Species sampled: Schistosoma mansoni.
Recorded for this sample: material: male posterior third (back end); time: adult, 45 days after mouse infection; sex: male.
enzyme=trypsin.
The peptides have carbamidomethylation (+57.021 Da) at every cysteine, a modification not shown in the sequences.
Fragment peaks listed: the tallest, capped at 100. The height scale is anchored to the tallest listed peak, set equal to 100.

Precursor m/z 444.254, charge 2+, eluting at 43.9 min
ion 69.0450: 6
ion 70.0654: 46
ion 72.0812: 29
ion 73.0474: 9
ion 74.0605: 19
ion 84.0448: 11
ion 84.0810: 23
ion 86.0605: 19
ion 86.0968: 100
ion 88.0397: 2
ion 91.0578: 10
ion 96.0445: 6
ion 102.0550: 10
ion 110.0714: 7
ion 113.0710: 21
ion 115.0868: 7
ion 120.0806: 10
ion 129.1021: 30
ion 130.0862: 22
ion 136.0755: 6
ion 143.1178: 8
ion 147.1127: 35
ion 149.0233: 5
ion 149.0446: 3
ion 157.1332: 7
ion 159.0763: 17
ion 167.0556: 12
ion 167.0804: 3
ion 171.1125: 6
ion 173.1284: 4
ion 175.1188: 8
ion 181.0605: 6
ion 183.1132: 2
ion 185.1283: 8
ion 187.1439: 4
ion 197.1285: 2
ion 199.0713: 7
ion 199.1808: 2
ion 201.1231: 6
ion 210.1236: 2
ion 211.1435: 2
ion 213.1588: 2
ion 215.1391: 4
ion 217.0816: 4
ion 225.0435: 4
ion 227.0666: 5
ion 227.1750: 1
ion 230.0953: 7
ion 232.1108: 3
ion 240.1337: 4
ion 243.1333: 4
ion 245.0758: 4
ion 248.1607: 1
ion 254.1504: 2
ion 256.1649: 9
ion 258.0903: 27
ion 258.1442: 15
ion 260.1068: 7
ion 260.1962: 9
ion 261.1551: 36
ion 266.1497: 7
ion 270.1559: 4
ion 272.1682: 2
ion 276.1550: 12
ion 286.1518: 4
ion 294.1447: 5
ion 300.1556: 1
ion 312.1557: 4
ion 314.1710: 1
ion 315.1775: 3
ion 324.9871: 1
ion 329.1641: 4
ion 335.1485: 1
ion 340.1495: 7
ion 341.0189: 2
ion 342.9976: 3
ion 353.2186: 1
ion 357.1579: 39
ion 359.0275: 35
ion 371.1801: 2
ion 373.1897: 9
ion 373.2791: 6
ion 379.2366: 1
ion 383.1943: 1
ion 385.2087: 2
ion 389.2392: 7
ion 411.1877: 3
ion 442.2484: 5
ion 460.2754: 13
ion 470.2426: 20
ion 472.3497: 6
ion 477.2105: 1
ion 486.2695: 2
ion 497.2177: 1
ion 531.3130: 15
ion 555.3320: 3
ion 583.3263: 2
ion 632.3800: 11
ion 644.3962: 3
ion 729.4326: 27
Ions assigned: y(1) +K = 147.1127, y(2) +L = 260.1962, y(3) +L = 373.2791, y(4) +V = 472.3497, y(5) +C = 632.3800, y(6) +P = 729.4326, b(2) +GT = 159.0763, y(1)-H2O = 129.1021, y(1)-NH3 = 130.0862, b(5)-H2O = 497.2177, int PCV = 357.1579, int CVL = 373.1897, int PCVL = 470.2426, int PCVLL = 583.3263, Imm-P = 70.0654, Imm-V = 72.0812, Imm-T = 74.0605, Imm-K-NH3 = 84.0810, Imm-L/I = 86.0968
Leading candidate: GTPCVLLK
ID confidence: 0.99
Mods: only the fixed ones
Molecular formula: C39H70N10O11S
Monoisotopic mass: 886.4946 Da
Cleavages seen: 6 of 7
Order not fixed by the main ion series: G1-T2
Probable second peptide in the scan: EDLAALEK (2+, m/z 444.74): b(2) = 245.0758, y(2) = 276.1550, y(3) = 389.2392, y(4) = 460.2754, y(5) = 531.3130, y(6) = 644.3962